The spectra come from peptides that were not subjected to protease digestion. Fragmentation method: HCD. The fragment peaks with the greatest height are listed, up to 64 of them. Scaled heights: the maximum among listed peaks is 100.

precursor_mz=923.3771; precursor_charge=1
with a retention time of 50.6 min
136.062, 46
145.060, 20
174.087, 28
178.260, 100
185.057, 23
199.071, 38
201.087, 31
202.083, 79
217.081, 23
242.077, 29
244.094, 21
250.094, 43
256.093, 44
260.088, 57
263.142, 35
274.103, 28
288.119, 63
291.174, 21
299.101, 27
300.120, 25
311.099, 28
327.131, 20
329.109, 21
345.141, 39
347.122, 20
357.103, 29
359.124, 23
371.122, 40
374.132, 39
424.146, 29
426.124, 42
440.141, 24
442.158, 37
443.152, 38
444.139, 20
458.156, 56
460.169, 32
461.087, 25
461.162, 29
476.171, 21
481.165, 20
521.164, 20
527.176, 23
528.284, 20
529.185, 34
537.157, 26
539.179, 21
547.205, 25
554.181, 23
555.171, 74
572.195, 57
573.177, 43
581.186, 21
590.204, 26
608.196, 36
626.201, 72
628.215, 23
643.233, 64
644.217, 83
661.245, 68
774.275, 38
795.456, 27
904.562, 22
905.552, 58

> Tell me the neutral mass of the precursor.
(m/z − 1.00728) × 1 = 922.370 Da.

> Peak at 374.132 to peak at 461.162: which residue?
The observed gap, 87.030, agrees with the residue mass of serine (S), 87.032.

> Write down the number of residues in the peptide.
9 residues in total.

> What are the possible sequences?
1. NSDGSEAML (confidence 99%)

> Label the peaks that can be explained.
174.087 a2 | 202.083 b2 | 242.077 int. SDG-H2O | 256.093 int. GSE-H2O | 260.088 int. SDG | 263.142 y2 | 274.103 int. GSE | 288.119 int. SEA | 345.141 int. GSEA | 347.122 int. SDGS | 357.103 b4-NH3 | 374.132 b4 | 443.152 b5-H2O | 444.139 b5-NH3 | 461.162 b5 | 572.195 b6-H2O | 573.177 b6-NH3 | 590.204 b6 | 643.233 b7-H2O | 644.217 b7-NH3 | 661.245 b7 | 774.275 b8-H2O

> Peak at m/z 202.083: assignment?
That's b2 at m/z 202.083, in other words the first 2 residues (NS), charge 1+.

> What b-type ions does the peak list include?
b2, b4, b5, b6 and b7.